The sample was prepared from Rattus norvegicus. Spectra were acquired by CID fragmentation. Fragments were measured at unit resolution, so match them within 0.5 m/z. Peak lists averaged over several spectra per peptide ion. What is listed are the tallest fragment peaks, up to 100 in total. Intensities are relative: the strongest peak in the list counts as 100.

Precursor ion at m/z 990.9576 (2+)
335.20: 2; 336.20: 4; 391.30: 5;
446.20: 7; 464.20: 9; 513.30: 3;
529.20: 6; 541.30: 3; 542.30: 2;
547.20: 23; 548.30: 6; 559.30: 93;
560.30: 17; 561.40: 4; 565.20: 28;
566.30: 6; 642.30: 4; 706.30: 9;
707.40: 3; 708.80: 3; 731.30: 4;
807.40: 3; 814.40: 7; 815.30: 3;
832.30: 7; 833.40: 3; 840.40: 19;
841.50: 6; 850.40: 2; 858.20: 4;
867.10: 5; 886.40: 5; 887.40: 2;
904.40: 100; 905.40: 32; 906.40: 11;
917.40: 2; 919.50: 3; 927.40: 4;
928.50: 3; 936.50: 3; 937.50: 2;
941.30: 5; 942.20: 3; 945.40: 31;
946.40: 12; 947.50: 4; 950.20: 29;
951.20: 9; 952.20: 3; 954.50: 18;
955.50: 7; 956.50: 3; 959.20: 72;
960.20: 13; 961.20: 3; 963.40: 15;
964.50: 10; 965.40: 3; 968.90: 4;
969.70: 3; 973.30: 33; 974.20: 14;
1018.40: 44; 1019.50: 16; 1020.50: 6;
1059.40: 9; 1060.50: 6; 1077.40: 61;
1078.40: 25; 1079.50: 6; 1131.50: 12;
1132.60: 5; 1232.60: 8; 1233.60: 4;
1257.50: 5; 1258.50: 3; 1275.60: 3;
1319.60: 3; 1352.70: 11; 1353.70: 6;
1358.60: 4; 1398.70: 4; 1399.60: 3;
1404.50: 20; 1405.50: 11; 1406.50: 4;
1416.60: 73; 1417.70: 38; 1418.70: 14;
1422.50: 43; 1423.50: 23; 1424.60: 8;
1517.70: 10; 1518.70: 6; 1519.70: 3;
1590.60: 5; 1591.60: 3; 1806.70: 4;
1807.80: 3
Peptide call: Q[Gln->pyro-Glu]HSQTPSTLNPTM[Oxidation]PASER [99%]
Modifications: cyclisation to pyroglutamate on Q1 and oxidation on M13 | Molecular formula: C81H129N25O31S | Explained intensity: 67% | Cleavages seen: 13 of 17 | Organism: Rattus norvegicus | Residues the ladder does not order: Q1-S3, P14-A15, S16-E17
Fragment ions:
336.20	b3
446.20	b4-H2O
464.20	b4
541.30	y5-H2O
547.20	b5-H2O
559.30	y5
560.30	y5 13C
565.20	b5
706.30	y6
707.40	y6 13C
708.80	y13(2+)
731.30	b7-H2O
807.40	y7
832.30	b8-H2O
850.40	b8
886.40	y8-H2O
904.40	y8
905.40	y8 13C
945.40	b9-H2O
963.40	b9
964.50	b9 13C
1018.40	y9
1019.50	y9 13C
1059.40	b10-H2O
1077.40	b10
1078.40	b10 13C
1131.50	y10
1132.60	y10 13C
1232.60	y11
1233.60	y11 13C
1257.50	b12-H2O
1275.60	b12
1319.60	y12
1398.70	y13-H2O
1404.50	b13-H2O
1405.50	b13-H2O 13C
1416.60	y13
1417.70	y13 13C
1422.50	b13
1423.50	b13 13C
1517.70	y14
1518.70	y14 13C
1590.60	b15
1591.60	b15 13C
1806.70	b17
1807.80	b17 13C